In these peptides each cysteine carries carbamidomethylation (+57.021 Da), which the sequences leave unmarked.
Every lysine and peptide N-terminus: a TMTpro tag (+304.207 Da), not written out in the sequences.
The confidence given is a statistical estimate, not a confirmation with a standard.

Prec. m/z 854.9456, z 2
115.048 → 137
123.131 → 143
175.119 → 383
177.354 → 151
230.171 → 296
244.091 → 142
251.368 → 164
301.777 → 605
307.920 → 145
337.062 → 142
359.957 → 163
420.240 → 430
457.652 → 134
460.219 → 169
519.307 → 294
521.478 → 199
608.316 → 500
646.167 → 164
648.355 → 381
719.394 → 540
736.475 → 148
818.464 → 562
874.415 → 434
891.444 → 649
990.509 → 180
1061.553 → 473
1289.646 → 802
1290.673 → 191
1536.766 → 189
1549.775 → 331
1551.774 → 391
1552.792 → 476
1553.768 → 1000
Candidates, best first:
1. DVEAVPGEGFQTR - 0.99
Mods: only the fixed ones | Elemental formula: C68[13C]7H118N18[15N]2O25 | Monoisotopic mass: 1707.8753 Da | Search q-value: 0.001 | Neutral mass: 1707.877 Da | Order not fixed by the main ion series: P6-E8, G9-T12
Fragment assignments: 175.119 y1+, 608.316 y5+, 891.444 y8+, 990.509 y9+, 1061.553 y10+, 1289.646 y12+, 420.240 b1+, 519.307 b2+, 648.355 b3+, 719.394 b4+, 818.464 b5+, 874.415 y8-NH3+

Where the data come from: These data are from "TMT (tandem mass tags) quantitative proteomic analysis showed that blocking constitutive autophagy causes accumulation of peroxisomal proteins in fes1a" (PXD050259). Organism(s): Arabidopsis thaliana. The sample: material: seedlings; medium: MS solid medium. Enzymatic digestion was performed using trypsin. Fragmentation was carried out by HCD, with Q Exactive HF as the instrument.